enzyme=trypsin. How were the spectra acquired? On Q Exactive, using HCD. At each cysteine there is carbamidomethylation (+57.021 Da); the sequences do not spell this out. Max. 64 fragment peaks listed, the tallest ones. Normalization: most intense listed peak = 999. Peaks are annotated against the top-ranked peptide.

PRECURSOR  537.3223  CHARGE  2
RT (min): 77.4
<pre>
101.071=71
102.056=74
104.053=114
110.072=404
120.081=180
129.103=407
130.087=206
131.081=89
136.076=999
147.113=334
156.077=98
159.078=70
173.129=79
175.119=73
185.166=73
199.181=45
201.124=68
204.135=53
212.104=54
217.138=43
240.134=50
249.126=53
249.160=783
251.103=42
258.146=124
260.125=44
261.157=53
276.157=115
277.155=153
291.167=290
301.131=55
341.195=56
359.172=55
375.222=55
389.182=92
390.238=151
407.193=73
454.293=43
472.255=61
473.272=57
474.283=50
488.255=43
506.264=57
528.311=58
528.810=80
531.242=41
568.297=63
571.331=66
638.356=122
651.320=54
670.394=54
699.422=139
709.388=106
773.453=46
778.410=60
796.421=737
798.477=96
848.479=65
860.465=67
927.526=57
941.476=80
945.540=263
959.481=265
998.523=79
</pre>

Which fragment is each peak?
147.11 y1, 276.16 y2, 375.22 y3, 474.28 y4, 848.48 y7, 945.54 y8, 473.27 y8++, 699.42 b6, 798.48 b7, 927.53 b8, 129.10 y1-H2O, 130.09 y1-NH3, 258.15 y2-H2O, 528.31 parent-H2O++, 528.81 parent-NH3++, 359.17 PNF internal, 472.26 PNFL internal, 670.39 PNFLVV internal, 102.06 Imm-E, 120.08 Imm-F

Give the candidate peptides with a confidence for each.
KPNFLVVEK
Certainty: high, 99%
Likely interfering peptide: IYSATFVSGK/2 at m/z 536.79, with 204.14 y2, 277.16 b2, 291.17 y3, 709.39 y7, 796.42 y8, 959.48 y9